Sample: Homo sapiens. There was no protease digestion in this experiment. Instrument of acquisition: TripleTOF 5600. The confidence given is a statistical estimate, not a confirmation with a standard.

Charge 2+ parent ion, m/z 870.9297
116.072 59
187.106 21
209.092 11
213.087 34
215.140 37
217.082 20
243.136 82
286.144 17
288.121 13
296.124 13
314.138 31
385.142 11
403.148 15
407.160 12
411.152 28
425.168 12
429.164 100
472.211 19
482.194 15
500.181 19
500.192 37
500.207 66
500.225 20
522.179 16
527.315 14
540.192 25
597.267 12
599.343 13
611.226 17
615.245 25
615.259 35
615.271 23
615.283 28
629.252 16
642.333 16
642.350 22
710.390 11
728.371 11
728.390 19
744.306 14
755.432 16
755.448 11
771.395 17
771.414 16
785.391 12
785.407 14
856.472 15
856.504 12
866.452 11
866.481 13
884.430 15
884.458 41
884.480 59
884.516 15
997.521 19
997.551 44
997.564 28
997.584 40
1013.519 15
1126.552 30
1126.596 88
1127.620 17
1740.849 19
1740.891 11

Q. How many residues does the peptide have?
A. Its length is 16 residues.

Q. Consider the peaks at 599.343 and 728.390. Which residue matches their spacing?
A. It works out to 129.047, which fits glutamate (E) (residue mass 129.043).

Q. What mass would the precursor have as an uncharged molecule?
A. 1739.845 Da, calculated as (m/z − 1.00728) × 2.

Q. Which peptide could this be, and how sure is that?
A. LEIDKEGVIEPDTDAP
ID confidence: confident

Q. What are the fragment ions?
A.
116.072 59 y1+
187.106 21 y2+
209.092 11 ?
213.087 34 ?
215.140 37 a2+
217.082 20 ?
243.136 82 b2+
286.144 17 ?
288.121 13 internal TDA
296.124 13 internal PDT-H2O
314.138 31 internal PDT
385.142 11 ?
403.148 15 internal DTDA
407.160 12 ?
411.152 28 ?
425.168 12 ?
429.164 100 internal PDTD
472.211 19 ?
482.194 15 ?
500.181 19 ?
500.192 37 y5-H2O+
500.207 66 ?
500.225 20 ?
522.179 16 ?
527.315 14 ?
540.192 25 ?
597.267 12 ?
599.343 13 b5+
611.226 17 ?
615.245 25 ?
615.259 35 y6+
615.271 23 ?
615.283 28 ?
629.252 16 ?
642.333 16 ?
642.350 22 ?
710.390 11 ?
728.371 11 ?
728.390 19 b6+
744.306 14 y7+
755.432 16 ?
755.448 11 ?
771.395 17 ?
771.414 16 ?
785.391 12 ?
785.407 14 b7+
856.472 15 ?
856.504 12 ?
866.452 11 b8-H2O+
866.481 13 ?
884.430 15 ?
884.458 41 ?
884.480 59 b8+
884.516 15 ?
997.521 19 ?
997.551 44 b9+
997.564 28 ?
997.584 40 ?
1013.519 15 ?
1126.552 30 ?
1126.596 88 b10+
1127.620 17 ?
1740.849 19 ?
1740.891 11 ?